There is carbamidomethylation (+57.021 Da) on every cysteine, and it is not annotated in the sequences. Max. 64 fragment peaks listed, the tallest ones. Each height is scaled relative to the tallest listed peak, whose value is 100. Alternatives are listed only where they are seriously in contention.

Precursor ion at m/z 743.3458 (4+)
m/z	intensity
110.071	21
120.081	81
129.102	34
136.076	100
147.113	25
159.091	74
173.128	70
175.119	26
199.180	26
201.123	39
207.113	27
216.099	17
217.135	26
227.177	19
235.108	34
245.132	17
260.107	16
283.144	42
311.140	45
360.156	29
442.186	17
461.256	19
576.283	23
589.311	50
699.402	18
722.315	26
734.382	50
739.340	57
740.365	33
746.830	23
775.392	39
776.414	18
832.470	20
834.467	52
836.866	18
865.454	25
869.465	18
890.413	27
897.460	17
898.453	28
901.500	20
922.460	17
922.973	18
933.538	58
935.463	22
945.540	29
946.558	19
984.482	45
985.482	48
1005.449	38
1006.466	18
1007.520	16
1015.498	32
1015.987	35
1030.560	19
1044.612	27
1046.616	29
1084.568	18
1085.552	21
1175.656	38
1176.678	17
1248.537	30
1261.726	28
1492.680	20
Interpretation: SFVQNYPVVSIEDPFDQDDWGAWQK 99%
Molecular formula: C137H188N32O43
Bond coverage: 12 of 24
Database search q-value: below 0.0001
Stretches of unproven order: S1-F2, V3-N5, P7-V8, V9-D13, P14-F15, D16-Q17, G21-A22, W23-Q24
Peak annotations: imm(F) = 120.081, y1-H2O = 129.102, imm(Y) = 136.076, y1 = 147.113, imm(W) = 159.091, a2 = 207.113, b2 = 235.108, int(DPF) = 360.156, y3 = 461.256, b5 = 576.283, y5 = 589.311, b6-NH3 = 722.315, b6 = 739.340, y12++ = 746.830, y6 = 775.392, y7 = 890.413, b8 = 935.463, y8 = 1005.449, y10 = 1248.537

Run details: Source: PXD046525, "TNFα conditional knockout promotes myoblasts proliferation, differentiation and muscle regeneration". The material is from Mus musculus. Conditions of this sample: material: primary myoblasts; genotype: floxed control (Tnf flox); time: 2 days differentiation; extract: cytoplasmic protein fraction. The protein sample was treated with trypsin for digestion. Instrument and fragmentation method: Orbitrap Exploris 480, HCD.